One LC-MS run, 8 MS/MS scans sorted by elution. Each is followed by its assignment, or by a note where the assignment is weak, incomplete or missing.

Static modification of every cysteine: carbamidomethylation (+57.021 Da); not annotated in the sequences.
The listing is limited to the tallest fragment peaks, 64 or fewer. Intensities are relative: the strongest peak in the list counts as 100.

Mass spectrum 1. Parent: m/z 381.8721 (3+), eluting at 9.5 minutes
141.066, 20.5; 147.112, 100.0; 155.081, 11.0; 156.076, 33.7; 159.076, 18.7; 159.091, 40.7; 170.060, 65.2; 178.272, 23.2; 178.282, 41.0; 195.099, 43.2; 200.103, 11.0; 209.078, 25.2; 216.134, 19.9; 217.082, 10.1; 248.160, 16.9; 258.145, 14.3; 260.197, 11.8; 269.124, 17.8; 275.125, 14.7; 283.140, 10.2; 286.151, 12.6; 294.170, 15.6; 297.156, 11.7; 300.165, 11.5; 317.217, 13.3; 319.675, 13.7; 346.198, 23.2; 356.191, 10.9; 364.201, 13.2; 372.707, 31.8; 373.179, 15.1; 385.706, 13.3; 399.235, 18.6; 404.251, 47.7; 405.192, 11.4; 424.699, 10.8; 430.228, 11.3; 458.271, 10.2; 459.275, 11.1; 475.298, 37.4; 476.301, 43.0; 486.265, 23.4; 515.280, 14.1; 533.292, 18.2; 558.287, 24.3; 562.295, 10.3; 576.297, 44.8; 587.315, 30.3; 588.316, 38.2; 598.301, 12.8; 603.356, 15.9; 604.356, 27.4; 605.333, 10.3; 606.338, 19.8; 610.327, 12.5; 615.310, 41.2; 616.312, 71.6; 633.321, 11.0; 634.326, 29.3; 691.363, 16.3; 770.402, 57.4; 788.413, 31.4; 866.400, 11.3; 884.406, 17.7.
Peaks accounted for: y1 = 147.112 | y8-18 = 770.402 | y4 = 404.251 | y8 = 788.413 | b2-18 = 141.066 | b2 = 159.076 | y5 = 533.292 | b10 = 884.406 | y7 = 691.363 | y5-18^2 = 258.145 | y5-18 = 515.280 | y8-18^2 = 385.706 | y3 = 317.217 | y2 = 260.197 | b7-18^2 = 297.156 | b9-18^2 = 405.192 | b10-18 = 866.400 | a3 = 200.103 | b4 = 356.191
Matches:
1. GTS[-18.0106]KPGTESGLK: likely, 70%
2. GT[-18.0106]SKPGTESGLK: long shot, 10%
3. GTSKPGT[-18.0106]ESGLK: long shot, 5%
From protein: Leucine zipper protein 1 (LUZP1, Q86V48) | Protein's organism: Homo sapiens

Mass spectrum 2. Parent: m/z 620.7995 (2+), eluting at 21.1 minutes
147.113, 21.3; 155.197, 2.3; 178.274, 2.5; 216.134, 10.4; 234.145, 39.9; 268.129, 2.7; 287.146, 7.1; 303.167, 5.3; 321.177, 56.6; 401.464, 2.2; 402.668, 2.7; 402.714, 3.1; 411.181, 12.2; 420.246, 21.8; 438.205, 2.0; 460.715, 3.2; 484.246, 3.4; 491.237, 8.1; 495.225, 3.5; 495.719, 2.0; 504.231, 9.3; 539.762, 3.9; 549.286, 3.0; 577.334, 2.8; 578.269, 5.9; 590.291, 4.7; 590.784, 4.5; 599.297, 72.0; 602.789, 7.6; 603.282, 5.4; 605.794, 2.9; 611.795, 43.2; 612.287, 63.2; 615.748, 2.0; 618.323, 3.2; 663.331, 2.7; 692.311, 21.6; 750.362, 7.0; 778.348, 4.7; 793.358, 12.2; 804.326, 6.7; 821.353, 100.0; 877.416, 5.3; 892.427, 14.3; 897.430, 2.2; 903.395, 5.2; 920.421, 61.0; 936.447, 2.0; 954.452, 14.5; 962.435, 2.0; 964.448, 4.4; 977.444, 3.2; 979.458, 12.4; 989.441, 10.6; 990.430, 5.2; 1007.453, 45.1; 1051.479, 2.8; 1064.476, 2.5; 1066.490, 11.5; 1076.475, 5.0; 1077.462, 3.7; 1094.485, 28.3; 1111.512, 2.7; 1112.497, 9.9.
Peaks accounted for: b7 = 821.353 | p-17^2 = 612.287 | b8 = 920.421 | y3 = 321.177 | b9 = 1007.453 | p-18^2 = 611.795 | y2 = 234.145 | b10 = 1094.485 | y4 = 420.246 | b6 = 692.311 | y1 = 147.113 | y9 = 954.452 | a8 = 892.427 | a9 = 979.458 | b7^2 = 411.181 | a7 = 793.358 | a10 = 1066.490 | b9-18 = 989.441 | y2-18 = 216.134 | b9^2 = 504.231 | b4 = 491.237 | b2 = 287.146 | y7 = 750.362 | b7-17 = 804.326 | b5 = 578.269 | y3-18 = 303.167 | b9-17 = 990.430 | b8-17 = 903.395 | b10-18 = 1076.475 | b10-17 = 1077.462 | b9-18^2 = 495.225 | b8^2 = 460.715 | y5 = 549.286 | b7-17^2 = 402.668 | y6 = 663.331 | y8 = 897.430 | y9-18 = 936.447 | b9-17^2 = 495.719
Matches:
1. [+43.0058]-SRGFSNEVSSK: likely, 80%

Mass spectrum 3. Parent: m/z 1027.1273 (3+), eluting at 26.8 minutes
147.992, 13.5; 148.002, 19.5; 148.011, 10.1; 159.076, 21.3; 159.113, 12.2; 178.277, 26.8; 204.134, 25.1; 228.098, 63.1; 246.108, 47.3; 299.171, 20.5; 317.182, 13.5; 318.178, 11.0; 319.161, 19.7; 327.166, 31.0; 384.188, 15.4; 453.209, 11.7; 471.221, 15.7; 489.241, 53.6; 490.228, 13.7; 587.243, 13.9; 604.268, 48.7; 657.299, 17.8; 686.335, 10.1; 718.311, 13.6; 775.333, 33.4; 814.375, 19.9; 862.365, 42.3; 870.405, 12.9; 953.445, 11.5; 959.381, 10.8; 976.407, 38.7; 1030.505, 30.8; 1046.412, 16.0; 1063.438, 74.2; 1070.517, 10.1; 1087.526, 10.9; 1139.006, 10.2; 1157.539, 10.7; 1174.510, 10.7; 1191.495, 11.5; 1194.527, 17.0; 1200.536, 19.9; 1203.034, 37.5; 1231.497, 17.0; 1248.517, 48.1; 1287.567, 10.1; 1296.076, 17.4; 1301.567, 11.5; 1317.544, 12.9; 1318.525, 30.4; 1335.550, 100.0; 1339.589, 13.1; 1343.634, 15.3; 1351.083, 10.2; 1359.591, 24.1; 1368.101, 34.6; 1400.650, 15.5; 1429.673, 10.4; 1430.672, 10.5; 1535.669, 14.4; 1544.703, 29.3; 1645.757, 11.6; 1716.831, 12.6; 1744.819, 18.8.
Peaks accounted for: y14 = 1335.550 | y11 = 1063.438 | b3-18 = 228.098 | y6 = 604.268 | y13 = 1248.517 | b3 = 246.108 | y9 = 862.365 | y10 = 976.407 | y26^2 = 1203.034 | y29^2 = 1368.101 | y8 = 775.333 | b4-18 = 327.166 | b11 = 1030.505 | y14-17 = 1318.525 | b17 = 1544.703 | y2 = 204.134 | y29-17^2 = 1359.591 | b2 = 159.076 | b18-18^2 = 814.375 | y3 = 319.161 | b19 = 1744.819 | b7-18 = 657.299 | y27^2 = 1296.076 | y13-17 = 1231.497 | y26-17^2 = 1194.527 | y11-17 = 1046.412 | b6-18 = 471.221 | b5-18 = 384.188 | y16 = 1535.669 | y6-17 = 587.243 | y5 = 490.228 | y7 = 718.311 | y28^2 = 1339.589 | y14-18 = 1317.544 | a19 = 1716.831 | b18 = 1645.757 | y12 = 1191.495 | b12 = 1087.526 | y10-17 = 959.381 | b16 13C = 1430.672 | b16 = 1429.673 | y24^2 = 1139.006 | y27-17^2 = 1287.567
Matches:
1. TGSVGSWGAARGPSGTDTVSGQSNSGNNGNN[+0.9840]GK: toss-up, 50%
2. TGSVGSWGAARGPSGTDTVSGQSNSGNN[+0.9840]GNNGK: toss-up, 40%
3. TGSVGSWGAARGPSGTDTVSGQSNSGNNGN[+0.9840]NGK: long shot, 5%

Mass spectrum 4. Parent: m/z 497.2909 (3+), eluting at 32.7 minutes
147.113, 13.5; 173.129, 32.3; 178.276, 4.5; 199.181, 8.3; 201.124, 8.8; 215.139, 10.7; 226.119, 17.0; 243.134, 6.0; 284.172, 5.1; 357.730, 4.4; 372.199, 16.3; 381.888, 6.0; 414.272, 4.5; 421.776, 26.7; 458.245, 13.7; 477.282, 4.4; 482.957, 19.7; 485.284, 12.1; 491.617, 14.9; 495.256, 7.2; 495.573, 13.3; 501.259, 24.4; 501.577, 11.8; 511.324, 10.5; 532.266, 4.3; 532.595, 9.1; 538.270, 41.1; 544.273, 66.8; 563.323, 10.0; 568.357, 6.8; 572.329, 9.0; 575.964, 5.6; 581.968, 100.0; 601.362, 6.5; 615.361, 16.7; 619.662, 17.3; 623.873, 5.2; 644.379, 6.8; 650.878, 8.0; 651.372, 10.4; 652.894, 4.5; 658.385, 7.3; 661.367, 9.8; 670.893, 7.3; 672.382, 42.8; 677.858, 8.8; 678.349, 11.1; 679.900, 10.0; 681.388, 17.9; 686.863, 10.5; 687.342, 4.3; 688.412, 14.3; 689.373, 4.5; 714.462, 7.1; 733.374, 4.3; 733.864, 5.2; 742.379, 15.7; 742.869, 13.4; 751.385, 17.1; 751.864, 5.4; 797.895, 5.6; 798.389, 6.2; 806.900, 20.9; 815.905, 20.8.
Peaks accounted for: b12^2 = 672.382 | b11^2 = 615.361 | b7-17^2 = 372.199 | p-17^3 = 491.617 | y12^2 = 688.412 | y1 = 147.113 | y12-17^2 = 679.900 | y11-17^2 = 644.379 | y11^2 = 652.894 | b6 = 689.373
Matches:
1. [+43.0058]-AALRYAAVRTLNK: long shot, 35%

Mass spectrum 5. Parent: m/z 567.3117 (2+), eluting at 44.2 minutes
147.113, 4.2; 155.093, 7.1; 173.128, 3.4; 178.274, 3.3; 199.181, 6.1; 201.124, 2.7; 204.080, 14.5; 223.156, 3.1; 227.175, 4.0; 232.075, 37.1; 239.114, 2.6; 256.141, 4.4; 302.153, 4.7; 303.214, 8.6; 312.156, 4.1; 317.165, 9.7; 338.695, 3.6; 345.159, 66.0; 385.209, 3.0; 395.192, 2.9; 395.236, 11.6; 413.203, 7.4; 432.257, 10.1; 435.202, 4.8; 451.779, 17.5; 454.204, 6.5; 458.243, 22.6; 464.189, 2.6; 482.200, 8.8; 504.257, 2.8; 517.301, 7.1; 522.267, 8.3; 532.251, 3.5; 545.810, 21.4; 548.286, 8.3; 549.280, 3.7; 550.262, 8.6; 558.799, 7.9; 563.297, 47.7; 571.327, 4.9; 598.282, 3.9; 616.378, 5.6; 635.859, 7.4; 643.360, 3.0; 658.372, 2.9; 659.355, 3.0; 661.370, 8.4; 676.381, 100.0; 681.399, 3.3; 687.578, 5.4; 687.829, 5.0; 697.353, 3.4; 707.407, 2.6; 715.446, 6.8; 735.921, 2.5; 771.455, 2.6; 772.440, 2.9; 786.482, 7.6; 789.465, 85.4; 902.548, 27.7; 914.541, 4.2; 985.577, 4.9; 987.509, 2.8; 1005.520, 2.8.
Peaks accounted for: y5 = 676.381 | y6 = 789.465 | b3 = 345.159 | y4 = 563.297 | b2 = 232.075 | y7 = 902.548 | b4 = 458.243 | y7^2 = 451.779 | a2 = 204.080 | y6^2 = 395.236 | y3 = 432.257 | a3 = 317.165 | y2 = 303.214 | p-17^2 = 558.799 | y8^2 = 517.301 | int. LL-28 = 199.181 | b5 = 571.327 | y1 = 147.113 | int. LL = 227.175 | y5^2 = 338.695 | y5-17 = 659.355 | y5-18 = 658.372 | y6-17 = 772.440 | b8 = 987.509 | y6-18 = 771.455
Matches:
1. [+43.0058]-GMLLLMERK: very likely, 90%
Mods: carbamylation on the N-terminus | Error: -0.7 ppm | Explained intensity: 71% | Bonds covered: 8 of 8

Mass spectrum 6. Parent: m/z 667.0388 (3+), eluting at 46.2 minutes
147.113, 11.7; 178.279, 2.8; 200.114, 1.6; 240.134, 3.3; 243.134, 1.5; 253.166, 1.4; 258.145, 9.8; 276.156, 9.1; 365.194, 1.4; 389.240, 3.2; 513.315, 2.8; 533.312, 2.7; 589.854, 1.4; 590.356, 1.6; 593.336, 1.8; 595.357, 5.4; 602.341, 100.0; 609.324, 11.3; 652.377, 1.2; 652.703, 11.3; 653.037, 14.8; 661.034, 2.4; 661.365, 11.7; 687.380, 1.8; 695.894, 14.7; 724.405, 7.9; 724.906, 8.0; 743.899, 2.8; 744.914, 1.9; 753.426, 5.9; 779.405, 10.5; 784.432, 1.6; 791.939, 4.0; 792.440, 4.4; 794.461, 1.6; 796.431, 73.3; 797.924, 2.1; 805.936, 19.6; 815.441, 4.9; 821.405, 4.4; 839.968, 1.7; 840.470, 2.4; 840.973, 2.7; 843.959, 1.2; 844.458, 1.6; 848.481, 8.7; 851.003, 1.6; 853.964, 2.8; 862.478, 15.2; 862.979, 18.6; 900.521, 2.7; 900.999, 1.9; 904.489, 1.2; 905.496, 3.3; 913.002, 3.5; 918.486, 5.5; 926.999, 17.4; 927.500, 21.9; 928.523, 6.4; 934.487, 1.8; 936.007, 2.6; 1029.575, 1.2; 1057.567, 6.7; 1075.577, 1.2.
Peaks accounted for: y10^2 = 602.341 | b7 = 796.431 | b16^2 13C = 927.500 | b14^2 = 805.936 | b15^2 13C = 862.979 | b16^2 = 926.999 | b15^2 = 862.478 | b12^2 = 695.894 | y1 = 147.113 | p-17^3 = 661.365 | y5 = 609.324 | b7-17 = 779.405 | y2-18 = 258.145 | y2 = 276.156 | b13^2 13C = 724.906 | b13^2 = 724.405 | b16-17^2 = 918.486 | y7 = 821.405 | y3 = 389.240 | y13^2 = 743.899 | b4 = 513.315 | b15-17^2 = 853.964 | b9^2 = 533.312 | p-18^3 = 661.034 | y8 = 934.487 | b12-17^2 = 687.380 | b5-17 = 593.336 | b10^2 13C = 590.356 | b1 = 200.114 | y15^2 13C = 844.458 | int. LE = 243.134 | b10^2 = 589.854 | y15^2 = 843.959
Matches:
1. [+43.0058]-RLSLPADIRIPDGYLEK: likely, 75%

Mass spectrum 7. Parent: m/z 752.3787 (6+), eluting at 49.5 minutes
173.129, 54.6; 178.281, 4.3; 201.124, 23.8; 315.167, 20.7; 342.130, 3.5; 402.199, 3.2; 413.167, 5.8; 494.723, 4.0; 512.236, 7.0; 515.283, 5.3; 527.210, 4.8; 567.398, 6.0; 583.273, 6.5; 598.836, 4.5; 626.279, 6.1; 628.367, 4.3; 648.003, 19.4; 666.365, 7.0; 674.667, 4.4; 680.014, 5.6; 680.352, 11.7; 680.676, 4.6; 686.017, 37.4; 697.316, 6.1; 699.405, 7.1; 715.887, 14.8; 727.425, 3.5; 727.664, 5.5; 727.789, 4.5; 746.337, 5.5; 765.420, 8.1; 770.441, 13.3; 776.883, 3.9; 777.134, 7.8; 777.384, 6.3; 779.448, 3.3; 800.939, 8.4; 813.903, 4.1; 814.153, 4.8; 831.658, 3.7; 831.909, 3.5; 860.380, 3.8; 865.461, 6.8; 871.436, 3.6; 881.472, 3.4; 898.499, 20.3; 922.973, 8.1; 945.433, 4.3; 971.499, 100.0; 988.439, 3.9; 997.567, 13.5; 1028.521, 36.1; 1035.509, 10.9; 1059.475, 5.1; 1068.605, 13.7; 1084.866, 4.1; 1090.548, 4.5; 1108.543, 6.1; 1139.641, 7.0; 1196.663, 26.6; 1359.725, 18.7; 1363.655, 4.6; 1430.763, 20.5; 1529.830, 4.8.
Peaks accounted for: y27^3 = 1035.509 | y5 = 666.365 | b5 = 567.398 | y11 = 1363.655 | b6 = 727.425 | y6 = 779.448
Matches:
1. LRLALCSADSVAFPVLTHSTRNGLPDHTDPEDNEIVCFLK via the M+1 peak: toss-up, 55%

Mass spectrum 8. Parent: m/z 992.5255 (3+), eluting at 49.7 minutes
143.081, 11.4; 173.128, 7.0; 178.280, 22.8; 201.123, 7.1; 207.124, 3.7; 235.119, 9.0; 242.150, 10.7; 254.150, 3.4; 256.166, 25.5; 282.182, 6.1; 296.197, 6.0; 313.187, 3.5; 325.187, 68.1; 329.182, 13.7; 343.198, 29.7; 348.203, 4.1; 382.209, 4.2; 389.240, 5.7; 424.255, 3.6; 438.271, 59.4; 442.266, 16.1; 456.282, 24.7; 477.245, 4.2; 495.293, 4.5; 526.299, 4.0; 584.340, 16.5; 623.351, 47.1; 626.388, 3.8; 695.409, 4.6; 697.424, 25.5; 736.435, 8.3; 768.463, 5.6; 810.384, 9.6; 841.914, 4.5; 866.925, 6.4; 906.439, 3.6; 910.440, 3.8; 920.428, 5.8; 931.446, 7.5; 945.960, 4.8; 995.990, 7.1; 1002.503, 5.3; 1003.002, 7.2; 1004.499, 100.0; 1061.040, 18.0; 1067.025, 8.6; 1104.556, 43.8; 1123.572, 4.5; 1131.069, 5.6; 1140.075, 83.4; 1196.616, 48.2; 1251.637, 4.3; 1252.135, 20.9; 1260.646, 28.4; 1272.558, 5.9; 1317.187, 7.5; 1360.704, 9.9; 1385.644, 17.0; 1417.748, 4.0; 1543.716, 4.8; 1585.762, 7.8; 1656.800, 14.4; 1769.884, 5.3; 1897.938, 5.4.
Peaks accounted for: y17^2 = 1004.499 | y20^2 = 1140.075 | b3-18 = 325.187 | b4-18 = 438.271 | y21^2 = 1196.616 | y5 = 623.351 | y19^2 = 1104.556 | b3 = 343.198 | y22^2 = 1260.646 | b6 = 697.424 | b2 = 256.166 | b4 = 456.282 | y22-17^2 = 1252.135 | y18^2 = 1061.040 | b5 = 584.340 | int. LSLQ = 442.266 | int. SLQ = 329.182 | b1 = 143.081 | int. LQ = 242.150 | y24^2 = 1360.704 | int. PH = 235.119 | y6 = 736.435 | y23^2 = 1317.187 | int. LS = 201.123 | y17-17^2 = 995.990 | int. LS-28 = 173.128 | y3 = 389.240 | b7 = 768.463 | y20-18^2 = 1131.069 | y14^2 = 841.914 | y22-18^2 = 1251.637 | int. ELPH = 477.245 | int. LPH = 348.203 | y4 = 526.299 | y12-18 = 1417.748 | int. PH-28 = 207.124 | y15^2 = 906.439 | int. QIA = 313.187
Matches:
1. [+43.0058]-VLSLQIASIPVECSQRSAQELPHIEK: very likely, 90%
Mods: carbamylation on the N-terminus | Error: +0.0 ppm | Explained intensity: 81% | Bonds covered: 15 of 25

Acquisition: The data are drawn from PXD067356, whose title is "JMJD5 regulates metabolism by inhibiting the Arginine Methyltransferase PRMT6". Organisms in this study: Homo sapiens and Mus musculus. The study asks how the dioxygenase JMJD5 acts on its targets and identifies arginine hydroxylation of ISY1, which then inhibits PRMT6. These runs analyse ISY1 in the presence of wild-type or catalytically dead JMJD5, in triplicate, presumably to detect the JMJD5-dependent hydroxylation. Sample details: genotype: JMJD5 catalytically dead mutant. The enzyme used for digestion was trypsin. Peptides were fragmented with HCD and the spectra were recorded on Orbitrap Fusion Lumos.